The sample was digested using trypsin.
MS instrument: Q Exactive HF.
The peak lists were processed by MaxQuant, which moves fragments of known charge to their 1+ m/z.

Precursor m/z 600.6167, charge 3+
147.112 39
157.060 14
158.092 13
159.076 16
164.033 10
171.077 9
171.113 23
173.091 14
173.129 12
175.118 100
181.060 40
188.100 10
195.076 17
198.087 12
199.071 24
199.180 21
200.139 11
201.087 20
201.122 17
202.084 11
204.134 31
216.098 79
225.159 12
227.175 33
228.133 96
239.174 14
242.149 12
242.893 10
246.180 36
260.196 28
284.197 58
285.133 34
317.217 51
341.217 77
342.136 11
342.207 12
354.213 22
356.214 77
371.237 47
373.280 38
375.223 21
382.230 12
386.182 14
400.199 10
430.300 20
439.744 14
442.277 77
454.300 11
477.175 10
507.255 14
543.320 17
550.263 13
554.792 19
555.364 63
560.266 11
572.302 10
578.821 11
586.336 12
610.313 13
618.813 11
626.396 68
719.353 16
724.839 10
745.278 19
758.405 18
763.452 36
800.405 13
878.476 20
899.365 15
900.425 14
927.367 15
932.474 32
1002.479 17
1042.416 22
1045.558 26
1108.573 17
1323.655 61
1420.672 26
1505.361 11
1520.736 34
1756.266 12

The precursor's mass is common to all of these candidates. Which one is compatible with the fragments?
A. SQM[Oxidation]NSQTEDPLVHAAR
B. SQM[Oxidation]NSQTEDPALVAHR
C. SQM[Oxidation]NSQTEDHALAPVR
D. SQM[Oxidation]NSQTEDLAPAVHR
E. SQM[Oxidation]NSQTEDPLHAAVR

It's C: SQM[Oxidation]NSQTEDHALAPVR.

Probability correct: 99%
Annotation:
175.118 y1 +R
371.237 y3 +PV
442.277 y4 +A
555.364 y5 +L
626.396 y6 +A
763.452 y7 +H
382.230 y7++
878.476 y8 +D
439.744 y8++
1108.573 y10 +TE
554.792 y10++
618.813 y11++ +Q
1323.655 y12 +S
719.353 y13++ +N
216.098 b2 +SQ
477.175 b4 +M[Oxidation]N
158.092 y1-NH3
354.213 y3-NH3
610.313 y11-NH3++
1420.672 y13-NH3
1520.736 y14-CH4SO
198.087 b2-H2O
199.071 b2-NH3
188.100 a2